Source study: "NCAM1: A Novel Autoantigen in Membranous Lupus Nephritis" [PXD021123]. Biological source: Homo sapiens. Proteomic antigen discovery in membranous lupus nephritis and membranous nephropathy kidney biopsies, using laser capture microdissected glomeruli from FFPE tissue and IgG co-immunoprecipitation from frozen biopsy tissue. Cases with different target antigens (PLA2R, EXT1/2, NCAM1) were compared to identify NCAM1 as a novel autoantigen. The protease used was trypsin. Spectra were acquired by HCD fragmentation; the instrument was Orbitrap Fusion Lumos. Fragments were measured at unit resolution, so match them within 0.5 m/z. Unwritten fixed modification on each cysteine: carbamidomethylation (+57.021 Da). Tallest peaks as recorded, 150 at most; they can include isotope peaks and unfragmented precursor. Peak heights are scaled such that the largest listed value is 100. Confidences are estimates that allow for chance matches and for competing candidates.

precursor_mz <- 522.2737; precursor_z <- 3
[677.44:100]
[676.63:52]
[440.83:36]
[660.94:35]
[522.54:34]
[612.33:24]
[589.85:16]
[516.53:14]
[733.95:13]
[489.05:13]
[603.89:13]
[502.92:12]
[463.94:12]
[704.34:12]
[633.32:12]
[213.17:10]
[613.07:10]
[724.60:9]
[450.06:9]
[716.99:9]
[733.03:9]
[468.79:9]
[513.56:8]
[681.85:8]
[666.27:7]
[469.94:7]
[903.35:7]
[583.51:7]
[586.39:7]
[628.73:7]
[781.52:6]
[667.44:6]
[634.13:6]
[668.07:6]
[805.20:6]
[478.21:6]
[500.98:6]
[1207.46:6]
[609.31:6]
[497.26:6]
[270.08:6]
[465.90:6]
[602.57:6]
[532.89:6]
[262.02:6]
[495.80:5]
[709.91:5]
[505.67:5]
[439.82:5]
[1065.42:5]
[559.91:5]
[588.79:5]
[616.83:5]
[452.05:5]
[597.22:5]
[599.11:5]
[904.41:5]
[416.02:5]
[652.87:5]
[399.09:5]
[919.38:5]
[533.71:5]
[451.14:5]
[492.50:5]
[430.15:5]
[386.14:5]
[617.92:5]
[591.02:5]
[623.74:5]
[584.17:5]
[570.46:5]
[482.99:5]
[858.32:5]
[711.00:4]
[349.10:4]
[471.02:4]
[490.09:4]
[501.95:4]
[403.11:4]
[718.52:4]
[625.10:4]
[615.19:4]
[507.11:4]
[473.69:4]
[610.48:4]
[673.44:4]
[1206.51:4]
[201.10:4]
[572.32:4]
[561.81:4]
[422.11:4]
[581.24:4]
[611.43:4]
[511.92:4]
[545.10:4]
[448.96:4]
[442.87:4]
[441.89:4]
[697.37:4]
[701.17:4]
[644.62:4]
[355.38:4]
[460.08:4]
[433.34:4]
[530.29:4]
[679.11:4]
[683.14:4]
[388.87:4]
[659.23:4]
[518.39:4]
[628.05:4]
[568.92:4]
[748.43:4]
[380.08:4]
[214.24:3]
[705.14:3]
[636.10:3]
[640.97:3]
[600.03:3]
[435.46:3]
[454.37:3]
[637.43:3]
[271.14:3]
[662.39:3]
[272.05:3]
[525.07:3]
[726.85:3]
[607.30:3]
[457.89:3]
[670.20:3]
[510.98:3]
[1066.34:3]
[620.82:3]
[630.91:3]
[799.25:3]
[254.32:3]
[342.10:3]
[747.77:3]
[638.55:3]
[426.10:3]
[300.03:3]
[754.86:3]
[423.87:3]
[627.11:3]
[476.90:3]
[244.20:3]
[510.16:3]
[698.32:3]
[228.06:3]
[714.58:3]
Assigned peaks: b2 213.17; y3 349.10; y4 450.06; y8 2+ 468.79; precursor-H2O 3+ 516.53; y10 2+ 589.85; y11 2+ 633.32; y6 666.27; y12 2+ 676.63; y13-H2O 2+ 724.60; y9 1065.42; y9 M+1 1066.34
Best hit: VISSIEQK[Methyl]TDTSDK [likely, 80%]; alternatively none of these [long shot, 20%]
Measured neutral mass: 1563.799 Da